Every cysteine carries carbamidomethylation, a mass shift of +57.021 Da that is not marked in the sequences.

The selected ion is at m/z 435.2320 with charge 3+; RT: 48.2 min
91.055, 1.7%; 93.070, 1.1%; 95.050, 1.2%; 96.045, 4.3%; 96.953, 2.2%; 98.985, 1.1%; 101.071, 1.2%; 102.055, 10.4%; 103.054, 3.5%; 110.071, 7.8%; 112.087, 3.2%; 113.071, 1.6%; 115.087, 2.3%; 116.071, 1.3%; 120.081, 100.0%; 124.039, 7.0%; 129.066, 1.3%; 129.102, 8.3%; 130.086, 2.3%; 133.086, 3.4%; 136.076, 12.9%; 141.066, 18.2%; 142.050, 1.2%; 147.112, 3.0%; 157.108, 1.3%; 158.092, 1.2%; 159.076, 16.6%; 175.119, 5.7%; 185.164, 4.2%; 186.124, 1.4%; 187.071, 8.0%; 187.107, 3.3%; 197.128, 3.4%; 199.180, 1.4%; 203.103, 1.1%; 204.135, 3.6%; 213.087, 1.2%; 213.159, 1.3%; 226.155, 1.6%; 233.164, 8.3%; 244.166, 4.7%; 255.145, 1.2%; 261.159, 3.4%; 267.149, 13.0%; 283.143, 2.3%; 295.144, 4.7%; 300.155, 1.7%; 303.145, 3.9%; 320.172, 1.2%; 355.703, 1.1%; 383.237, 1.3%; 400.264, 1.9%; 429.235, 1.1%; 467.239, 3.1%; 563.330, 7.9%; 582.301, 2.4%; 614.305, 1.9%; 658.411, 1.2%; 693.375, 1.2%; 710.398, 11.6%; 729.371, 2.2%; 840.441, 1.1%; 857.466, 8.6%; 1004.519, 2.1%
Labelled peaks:
mz,ion
147.112,y1 +K
244.166,y2 +P
400.264,y3 +R
563.330,y4 +Y
710.398,y5 +F
355.703,y5++
857.466,y6 +F
429.235,y6++
187.071,b2 +GE
300.155,b3 +I
129.102,y1-H2O
130.086,y1-NH3
226.155,y2-H2O
383.237,y3-NH3
693.375,y5-NH3
840.441,y6-NH3
159.076,a2
233.164,int IF-CO
261.159,int IF
267.149,int FF-CO
295.144,int FF
320.172,int YR
467.239,int FYR
614.305,int FFYR
102.055,immonium E
112.087,immonium R-NH3
120.081,immonium F
136.076,immonium Y
Candidate peptides:
1) GEIFFFYRPK (very strong)
Mods: none | Elemental formula: C66H90N14O14 | Mass error: -1.5 ppm | Bond coverage: 8 of 9 | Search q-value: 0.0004 | Neutral mass: 1302.674 Da

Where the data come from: Digestion of the proteins employed trypsin. Frag. method: HCD.